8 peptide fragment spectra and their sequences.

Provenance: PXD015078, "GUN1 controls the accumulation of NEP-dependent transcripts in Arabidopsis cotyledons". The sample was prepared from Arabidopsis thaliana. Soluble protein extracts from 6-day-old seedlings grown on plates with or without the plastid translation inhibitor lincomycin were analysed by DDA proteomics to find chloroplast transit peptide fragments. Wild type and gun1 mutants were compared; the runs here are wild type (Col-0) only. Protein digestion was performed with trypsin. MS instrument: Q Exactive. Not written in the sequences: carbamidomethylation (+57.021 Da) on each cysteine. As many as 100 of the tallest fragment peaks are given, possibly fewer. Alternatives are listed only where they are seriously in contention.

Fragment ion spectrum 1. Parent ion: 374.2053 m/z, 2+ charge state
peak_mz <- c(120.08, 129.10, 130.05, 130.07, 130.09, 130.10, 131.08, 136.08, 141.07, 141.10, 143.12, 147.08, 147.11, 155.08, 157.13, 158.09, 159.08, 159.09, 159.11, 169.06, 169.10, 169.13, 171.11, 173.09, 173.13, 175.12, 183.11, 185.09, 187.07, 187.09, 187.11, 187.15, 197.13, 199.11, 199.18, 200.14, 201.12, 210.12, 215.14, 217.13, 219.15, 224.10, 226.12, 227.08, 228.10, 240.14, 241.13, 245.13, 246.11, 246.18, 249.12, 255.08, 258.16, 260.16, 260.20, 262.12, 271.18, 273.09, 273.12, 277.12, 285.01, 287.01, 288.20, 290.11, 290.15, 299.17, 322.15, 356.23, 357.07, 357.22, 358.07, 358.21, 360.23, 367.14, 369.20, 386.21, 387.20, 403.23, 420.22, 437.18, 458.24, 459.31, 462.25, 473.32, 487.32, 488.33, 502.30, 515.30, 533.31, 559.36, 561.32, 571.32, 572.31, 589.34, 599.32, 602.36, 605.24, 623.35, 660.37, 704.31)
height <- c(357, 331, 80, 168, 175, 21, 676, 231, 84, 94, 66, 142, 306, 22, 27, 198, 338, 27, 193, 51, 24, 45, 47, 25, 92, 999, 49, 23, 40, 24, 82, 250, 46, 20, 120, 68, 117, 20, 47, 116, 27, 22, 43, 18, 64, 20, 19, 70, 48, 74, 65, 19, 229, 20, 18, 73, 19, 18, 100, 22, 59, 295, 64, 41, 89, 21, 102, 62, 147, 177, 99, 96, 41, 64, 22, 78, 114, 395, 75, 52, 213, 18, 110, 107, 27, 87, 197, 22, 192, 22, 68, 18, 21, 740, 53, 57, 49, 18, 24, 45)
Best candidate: SASVLDR, 0.99
What each peak is:
131.08  a2
141.07  b2-H2O
158.09  y1-NH3
159.08  b2
175.12  y1
228.10  b3-H2O
246.11  b3
273.12  y2-NH3
290.15  y2
386.21  y3-NH3
403.23  y3
502.30  y4
571.32  y5-H2O
572.31  y5-NH3
589.34  y5
660.37  y6

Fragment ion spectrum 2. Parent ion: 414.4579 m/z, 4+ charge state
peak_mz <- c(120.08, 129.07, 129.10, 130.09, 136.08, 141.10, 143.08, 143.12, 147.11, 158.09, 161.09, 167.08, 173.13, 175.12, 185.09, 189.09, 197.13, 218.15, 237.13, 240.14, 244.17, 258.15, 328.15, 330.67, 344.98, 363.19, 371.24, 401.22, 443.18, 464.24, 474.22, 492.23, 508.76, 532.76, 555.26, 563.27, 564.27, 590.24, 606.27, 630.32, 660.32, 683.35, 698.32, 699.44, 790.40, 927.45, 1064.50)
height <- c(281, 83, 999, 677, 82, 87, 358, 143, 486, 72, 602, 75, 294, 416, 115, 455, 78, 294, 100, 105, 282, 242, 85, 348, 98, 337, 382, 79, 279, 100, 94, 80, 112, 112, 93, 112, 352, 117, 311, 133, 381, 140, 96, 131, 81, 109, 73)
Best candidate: TSTTTVHHAINESEK, 0.99
What each peak is:
129.10  y1-H2O
130.09  y1-NH3
147.11  y1
161.09  a2
189.09  b2
258.15  y2-H2O
363.19  y3
464.24  y8^2+
474.22  b5-H2O
492.23  b5
532.76  y9^2+
606.27  y5
683.35  y12^2+
790.40  y7
927.45  y8
1064.50  y9

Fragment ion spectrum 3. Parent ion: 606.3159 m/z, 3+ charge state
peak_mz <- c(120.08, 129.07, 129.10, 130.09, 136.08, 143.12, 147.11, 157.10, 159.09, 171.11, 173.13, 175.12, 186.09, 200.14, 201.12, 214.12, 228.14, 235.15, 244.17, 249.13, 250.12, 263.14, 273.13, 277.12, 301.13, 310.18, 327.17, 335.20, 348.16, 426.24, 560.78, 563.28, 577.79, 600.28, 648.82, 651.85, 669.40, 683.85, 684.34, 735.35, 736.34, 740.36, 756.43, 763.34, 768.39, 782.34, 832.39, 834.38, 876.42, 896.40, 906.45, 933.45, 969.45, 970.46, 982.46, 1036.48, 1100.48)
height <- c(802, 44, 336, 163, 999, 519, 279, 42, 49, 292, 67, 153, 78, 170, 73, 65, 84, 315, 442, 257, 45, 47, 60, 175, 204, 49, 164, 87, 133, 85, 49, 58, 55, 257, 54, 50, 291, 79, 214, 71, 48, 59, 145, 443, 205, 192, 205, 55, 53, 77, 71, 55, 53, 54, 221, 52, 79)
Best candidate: YHVEAYLGQSPTQVPK, 0.99
What each peak is:
129.10  y1-H2O
130.09  y1-NH3
136.08  immonium Y
147.11  y1
244.17  y2
273.13  a2
301.13  b2
327.17  int(PTQ)
335.20  y6^2+
426.24  int(PTQV)
600.28  b5
669.40  y6
735.35  a6
756.43  y7
763.34  b6
876.42  b7
933.45  b8

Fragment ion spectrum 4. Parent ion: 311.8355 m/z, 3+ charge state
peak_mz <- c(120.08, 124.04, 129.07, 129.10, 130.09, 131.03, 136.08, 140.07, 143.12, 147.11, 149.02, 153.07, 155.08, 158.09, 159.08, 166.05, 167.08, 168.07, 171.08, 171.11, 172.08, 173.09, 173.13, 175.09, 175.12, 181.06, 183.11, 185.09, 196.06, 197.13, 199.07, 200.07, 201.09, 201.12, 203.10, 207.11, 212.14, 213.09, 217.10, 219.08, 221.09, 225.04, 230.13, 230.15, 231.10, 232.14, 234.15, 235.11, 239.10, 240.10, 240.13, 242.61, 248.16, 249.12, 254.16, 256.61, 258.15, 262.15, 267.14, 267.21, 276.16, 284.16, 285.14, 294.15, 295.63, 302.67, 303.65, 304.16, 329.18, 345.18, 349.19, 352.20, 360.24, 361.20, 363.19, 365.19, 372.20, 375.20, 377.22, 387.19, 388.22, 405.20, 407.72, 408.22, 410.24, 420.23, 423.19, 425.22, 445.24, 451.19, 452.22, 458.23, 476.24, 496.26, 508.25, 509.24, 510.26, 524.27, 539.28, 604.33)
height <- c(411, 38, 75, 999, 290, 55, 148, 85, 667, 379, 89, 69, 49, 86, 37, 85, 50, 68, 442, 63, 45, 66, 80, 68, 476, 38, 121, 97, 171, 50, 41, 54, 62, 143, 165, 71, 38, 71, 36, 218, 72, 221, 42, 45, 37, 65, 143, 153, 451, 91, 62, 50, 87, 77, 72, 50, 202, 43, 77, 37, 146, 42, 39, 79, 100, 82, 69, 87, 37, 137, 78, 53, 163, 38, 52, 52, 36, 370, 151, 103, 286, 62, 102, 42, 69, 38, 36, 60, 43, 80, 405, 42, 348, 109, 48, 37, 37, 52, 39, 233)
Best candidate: TEVKAEEK, 0.99
What each peak is:
129.10  y1-H2O
130.09  y1-NH3
147.11  y1
203.10  y3^2+
213.09  b2-H2O
231.10  b2
258.15  y2-H2O
276.16  y2
294.15  y5-NH3^2+
302.67  y5^2+
352.20  y6^2+
387.19  y3-H2O
405.20  y3
407.72  y7-H2O^2+
408.22  y7-NH3^2+
458.23  y4-H2O
476.24  y4
604.33  y5

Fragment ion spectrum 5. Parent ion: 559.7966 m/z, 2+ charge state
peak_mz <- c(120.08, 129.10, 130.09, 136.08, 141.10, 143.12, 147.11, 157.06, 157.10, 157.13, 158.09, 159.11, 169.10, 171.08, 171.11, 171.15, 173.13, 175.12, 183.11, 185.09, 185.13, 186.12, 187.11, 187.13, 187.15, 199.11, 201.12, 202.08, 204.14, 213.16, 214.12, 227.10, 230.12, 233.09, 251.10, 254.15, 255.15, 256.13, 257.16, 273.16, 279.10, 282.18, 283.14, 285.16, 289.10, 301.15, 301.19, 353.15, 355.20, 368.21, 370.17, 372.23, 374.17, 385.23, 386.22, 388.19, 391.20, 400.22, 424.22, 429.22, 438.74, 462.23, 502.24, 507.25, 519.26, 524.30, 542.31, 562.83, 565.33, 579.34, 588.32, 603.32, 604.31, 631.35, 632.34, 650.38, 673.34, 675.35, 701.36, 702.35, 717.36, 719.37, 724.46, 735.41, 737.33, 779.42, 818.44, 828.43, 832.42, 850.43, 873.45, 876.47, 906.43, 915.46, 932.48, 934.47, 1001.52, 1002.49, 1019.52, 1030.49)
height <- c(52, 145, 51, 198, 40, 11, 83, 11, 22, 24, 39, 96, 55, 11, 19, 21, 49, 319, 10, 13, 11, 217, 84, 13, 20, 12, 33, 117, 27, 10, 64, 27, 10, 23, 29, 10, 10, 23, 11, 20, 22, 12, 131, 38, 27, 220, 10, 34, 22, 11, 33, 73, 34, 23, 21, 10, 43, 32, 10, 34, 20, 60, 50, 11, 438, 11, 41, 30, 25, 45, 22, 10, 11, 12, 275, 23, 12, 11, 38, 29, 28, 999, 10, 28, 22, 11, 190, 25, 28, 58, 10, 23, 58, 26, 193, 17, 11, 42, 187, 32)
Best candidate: VSNVSLGATDR, 0.99
What each peak is:
143.12  int(LG-CO)
158.09  y1-NH3
159.11  a2
169.10  b2-H2O
171.11  int(LG)
173.13  int(SL-CO)
175.12  y1
183.11  int(SL-H2O)
186.12  int(NV-CO)
187.11  b2
187.13  int(NV-CO) iso1
201.12  int(SL)
202.08  int(SN)
214.12  int(NV)
230.12  int(GAT)
273.16  a3
283.14  b3-H2O
301.15  b3
372.23  a4
374.17  y3-NH3
388.19  int(SNVS)
391.20  y3
400.22  b4
462.23  y4
519.26  y5
632.34  y6
701.36  y7-H2O
702.35  y7-NH3
719.37  y7
818.44  y8
915.46  y9-NH3
932.48  y9
1002.49  y10-NH3
1019.52  y10

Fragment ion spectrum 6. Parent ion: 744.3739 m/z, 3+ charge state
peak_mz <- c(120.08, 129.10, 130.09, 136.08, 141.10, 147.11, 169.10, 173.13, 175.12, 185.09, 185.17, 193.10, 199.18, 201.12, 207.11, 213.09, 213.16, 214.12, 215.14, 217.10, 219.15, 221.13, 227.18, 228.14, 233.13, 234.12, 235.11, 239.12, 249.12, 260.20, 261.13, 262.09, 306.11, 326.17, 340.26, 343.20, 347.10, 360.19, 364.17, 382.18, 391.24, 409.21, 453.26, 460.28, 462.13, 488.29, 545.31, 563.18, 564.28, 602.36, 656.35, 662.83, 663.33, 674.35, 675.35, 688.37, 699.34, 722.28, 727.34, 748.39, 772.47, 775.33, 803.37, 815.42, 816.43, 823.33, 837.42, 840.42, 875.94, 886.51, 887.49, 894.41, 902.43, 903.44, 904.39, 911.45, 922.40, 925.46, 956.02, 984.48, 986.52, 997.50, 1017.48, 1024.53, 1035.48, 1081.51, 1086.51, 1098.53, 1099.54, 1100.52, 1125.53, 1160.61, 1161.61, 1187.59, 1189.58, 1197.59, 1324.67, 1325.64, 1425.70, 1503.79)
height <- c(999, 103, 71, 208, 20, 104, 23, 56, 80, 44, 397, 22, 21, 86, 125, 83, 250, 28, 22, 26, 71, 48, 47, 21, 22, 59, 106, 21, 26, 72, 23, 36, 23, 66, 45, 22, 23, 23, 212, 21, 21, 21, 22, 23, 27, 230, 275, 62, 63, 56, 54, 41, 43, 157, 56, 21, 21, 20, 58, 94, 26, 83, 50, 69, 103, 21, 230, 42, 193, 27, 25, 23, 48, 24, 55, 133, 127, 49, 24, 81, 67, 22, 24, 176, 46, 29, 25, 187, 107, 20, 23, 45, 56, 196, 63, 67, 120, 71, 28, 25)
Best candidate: FSFVPDLTHYLYTNNMLR, 0.99
What each peak is:
120.08  immonium F
136.08  immonium Y
175.12  y1
207.11  a2
217.10  b2-H2O
235.11  b2
326.17  int(PDL)
364.17  b3-H2O
382.18  b3
662.83  y10^2+
663.33  y10^2+ iso1
748.39  y6
875.94  y14^2+
894.41  y7-NH3
911.45  y7
925.46  y15^2+
1024.53  y8
1187.59  y9
1189.58  b10-H2O
1324.67  y10
1425.70  y11

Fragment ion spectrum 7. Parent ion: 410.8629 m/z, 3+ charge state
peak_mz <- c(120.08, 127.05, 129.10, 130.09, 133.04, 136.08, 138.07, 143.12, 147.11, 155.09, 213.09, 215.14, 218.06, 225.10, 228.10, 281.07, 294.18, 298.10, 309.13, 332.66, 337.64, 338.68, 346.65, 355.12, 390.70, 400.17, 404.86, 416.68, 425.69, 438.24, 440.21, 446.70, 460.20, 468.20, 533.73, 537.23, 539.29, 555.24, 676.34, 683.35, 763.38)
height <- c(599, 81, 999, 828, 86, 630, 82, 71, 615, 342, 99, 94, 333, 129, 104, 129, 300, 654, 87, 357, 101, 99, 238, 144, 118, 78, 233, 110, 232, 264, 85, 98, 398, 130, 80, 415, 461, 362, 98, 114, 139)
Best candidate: HCGISHTGSFK, 0.99
What each peak is:
120.08  immonium F
129.10  y1-H2O
130.09  y1-NH3
133.04  immonium C(cam)
147.11  y1
218.06  int(CG)
225.10  int(SH)
294.18  y2
298.10  b2
337.64  b6-H2O^2+
338.68  y6^2+
346.65  b6^2+
355.12  b3
404.86  precursor-H2O^3+
416.68  b8-H2O^2+
425.69  b8^2+
438.24  y4
440.21  a4
460.20  b9-H2O^2+
468.20  b4
533.73  b10-H2O^2+
537.23  b5-H2O
539.29  y5
555.24  b5
676.34  y6
763.38  y7

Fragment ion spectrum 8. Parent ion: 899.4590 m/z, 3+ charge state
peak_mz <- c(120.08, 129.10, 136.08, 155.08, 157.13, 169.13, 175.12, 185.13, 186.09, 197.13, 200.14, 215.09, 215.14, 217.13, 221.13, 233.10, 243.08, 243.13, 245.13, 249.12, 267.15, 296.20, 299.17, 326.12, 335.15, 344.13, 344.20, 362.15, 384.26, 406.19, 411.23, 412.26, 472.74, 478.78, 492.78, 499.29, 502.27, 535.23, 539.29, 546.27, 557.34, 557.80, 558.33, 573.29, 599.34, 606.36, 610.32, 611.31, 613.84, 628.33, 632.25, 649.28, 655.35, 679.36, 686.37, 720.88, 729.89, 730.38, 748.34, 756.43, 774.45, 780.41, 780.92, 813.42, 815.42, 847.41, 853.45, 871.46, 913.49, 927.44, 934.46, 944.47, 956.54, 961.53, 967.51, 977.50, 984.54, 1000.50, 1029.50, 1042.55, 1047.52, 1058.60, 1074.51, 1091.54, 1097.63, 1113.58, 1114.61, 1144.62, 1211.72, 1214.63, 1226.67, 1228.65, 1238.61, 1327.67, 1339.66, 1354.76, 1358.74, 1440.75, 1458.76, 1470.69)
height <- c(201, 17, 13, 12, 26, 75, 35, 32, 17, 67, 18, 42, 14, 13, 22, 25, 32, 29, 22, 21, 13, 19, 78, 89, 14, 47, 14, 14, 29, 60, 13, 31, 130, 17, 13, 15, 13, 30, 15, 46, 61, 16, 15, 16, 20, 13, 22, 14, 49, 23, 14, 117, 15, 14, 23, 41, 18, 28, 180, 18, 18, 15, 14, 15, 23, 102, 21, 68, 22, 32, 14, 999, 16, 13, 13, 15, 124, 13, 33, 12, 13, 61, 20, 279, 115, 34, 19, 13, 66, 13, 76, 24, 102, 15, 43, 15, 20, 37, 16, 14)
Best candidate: LANLSEKDIIEMTFFPVVNEACR, 0.99
What each peak is:
120.08  immonium F
157.13  a2
169.13  int(PV-CO)
175.12  y1
185.13  b2
186.09  int(AN)
197.13  int(PV)
215.09  int(MT-H2O)
215.14  int(IE-CO)
217.13  int(FP-CO)
221.13  int(TF-CO)
233.10  int(MT)
243.13  int(IE)
245.13  int(FP)
249.12  int(TF)
296.20  int(PVV)
299.17  b3
335.15  y2
344.20  int(FPV)
384.26  a4
406.19  y3
412.26  b4
472.74  y8^2+
492.78  b9^2+
499.29  b5
535.23  y4
539.29  int(PVVNE)
546.27  y9^2+
610.32  b6-H2O
611.31  b6-NH3
613.84  b11^2+
628.33  b6
632.25  y5-NH3
649.28  y5
679.36  b12^2+
720.88  b13-H2O^2+
729.89  b13^2+
730.38  b13^2+ iso1
748.34  y6
756.43  b7
847.41  y7
853.45  b8-H2O
871.46  b8
927.44  y8-NH3
944.47  y8
967.51  b9-NH3
984.54  b9
1074.51  y9-NH3
1091.54  y9
1097.63  b10
1226.67  b11
1238.61  y10
1339.66  y11
1440.75  b13-H2O
1458.76  b13
1470.69  y12